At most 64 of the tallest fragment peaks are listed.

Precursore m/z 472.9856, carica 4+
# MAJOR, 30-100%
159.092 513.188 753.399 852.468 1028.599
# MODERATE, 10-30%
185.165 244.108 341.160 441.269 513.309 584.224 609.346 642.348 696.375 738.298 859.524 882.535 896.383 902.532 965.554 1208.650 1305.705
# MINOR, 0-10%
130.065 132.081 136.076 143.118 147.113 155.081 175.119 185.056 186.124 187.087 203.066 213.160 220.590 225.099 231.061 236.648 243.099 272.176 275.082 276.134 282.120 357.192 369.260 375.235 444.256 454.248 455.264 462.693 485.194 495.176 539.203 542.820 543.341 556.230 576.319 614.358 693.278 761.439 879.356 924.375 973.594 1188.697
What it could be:
- [+57.0215]-C[+57.0215]GTHAPGWIVGSHPSLR, probability 55%
- C[+57.0215]GTH[+57.0215]APGWIVGSHPSLR, probability 20%
Too few site-determining ions to place the modification firmly.
Neutral mass: 1887.913 Da
Peak assignments, taking the likeliest candidate:
y8: 852.468
y7: 753.399
b4: 513.188
imm(W): 159.092
y9: 965.554
y12: 1305.705
y5: 609.346
b5: 584.224
a8: 896.383
b7: 738.298
int. PGW: 341.160
int. IV-28: 185.165
int. GW: 244.108
y11: 1208.650
y6: 696.375
y1: 175.119
b4-18: 495.176
a4: 485.194
int. PG: 155.081
y3: 375.235
a5: 556.230
y4^2: 236.648
int. GWI: 357.192
y4-17: 455.264
b8: 924.375
b2: 275.082
int. IV: 213.160
int. SH: 225.099
int. PGWI: 454.248
int. GSH: 282.120
y10^2: 576.319
b8^2: 462.693

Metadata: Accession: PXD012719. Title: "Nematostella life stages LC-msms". Sample species: Nematostella vectensis. Proteins were proteolysed with trypsin. Which instrument? Q Exactive. Note that fragments of known charge are reported as if singly charged.